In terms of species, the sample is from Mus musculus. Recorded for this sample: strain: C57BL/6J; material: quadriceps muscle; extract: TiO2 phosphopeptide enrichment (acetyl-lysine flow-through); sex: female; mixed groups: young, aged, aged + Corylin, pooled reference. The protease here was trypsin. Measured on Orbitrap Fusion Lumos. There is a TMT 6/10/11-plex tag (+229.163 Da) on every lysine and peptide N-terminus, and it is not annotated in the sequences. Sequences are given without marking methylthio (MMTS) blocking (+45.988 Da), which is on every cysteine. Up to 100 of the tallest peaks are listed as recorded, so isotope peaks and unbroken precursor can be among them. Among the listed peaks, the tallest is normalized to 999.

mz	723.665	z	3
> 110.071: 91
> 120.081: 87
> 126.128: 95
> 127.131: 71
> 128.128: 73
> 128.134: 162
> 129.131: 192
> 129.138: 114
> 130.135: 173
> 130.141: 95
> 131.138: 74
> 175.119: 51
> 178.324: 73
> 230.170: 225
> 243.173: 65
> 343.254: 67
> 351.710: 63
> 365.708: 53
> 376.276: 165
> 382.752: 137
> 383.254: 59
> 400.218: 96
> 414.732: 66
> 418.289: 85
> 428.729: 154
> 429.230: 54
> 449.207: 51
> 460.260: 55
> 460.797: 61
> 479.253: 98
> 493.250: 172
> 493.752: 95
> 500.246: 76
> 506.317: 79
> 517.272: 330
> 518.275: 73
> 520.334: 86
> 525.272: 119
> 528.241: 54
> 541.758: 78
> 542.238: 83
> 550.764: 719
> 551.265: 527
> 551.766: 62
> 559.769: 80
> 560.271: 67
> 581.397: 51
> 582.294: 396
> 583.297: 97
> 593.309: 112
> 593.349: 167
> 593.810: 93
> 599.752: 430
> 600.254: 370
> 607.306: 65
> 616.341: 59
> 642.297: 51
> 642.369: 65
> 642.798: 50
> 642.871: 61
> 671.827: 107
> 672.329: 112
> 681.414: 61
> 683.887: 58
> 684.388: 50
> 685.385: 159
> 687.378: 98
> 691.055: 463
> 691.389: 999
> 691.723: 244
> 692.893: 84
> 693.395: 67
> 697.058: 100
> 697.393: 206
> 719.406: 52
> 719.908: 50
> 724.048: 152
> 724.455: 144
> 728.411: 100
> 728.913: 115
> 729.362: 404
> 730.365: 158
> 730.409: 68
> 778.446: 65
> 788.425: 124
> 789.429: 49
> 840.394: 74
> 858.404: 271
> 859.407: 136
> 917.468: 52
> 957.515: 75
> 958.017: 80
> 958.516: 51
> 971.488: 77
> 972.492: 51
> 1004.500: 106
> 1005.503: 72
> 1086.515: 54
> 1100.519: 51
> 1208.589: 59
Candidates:
1) IYSHS(ph)GEDIEFGCK, probability 99%
PTMs: phosphorylation on S5
Protein match: Complement factor H (Cfh, P06909)
Position in protein: 1194-1207
Annotated peaks: 110.071 (H immonium), 120.081 (F immonium), 126.128 (tag reporter), 127.131 (tag reporter), 128.128 (tag reporter), 128.134 (tag reporter), 129.131 (tag reporter), 129.138 (tag reporter), 130.135 (tag reporter), 130.141 (tag reporter), 131.138 (tag reporter), 230.170 (tag ion), 343.254 (b1), 365.708 (b4++), 376.276 (y1), 400.218 (b5-H3PO4++), 428.729 (b6-H3PO4++), 429.230 (b6-H3PO4++ isotope), 449.207 (b5++), 493.250 (b7-H3PO4++), 493.752 (b7-H3PO4++ isotope), 506.317 (b2), 525.272 (y2), 542.238 (b7++), 550.764 (b8-H3PO4++), 551.265 (b8-H3PO4++ isotope), 551.766 (b8-H3PO4++ 2nd isotope), 582.294 (y3), 583.297 (y3 isotope), 593.349 (b3), 599.752 (b8++), 600.254 (b8++ isotope), 607.306 (b9-H3PO4++), 671.827 (b10-H3PO4++), 672.329 (b10-H3PO4++ isotope), 729.362 (y4), 730.365 (y4 isotope), 730.409 (b4), 840.394 (y5-H2O), 858.404 (y5), 859.407 (y5 isotope), 971.488 (y6), 972.492 (y6 isotope), 1086.515 (y7), 1100.519 (b8-H3PO4)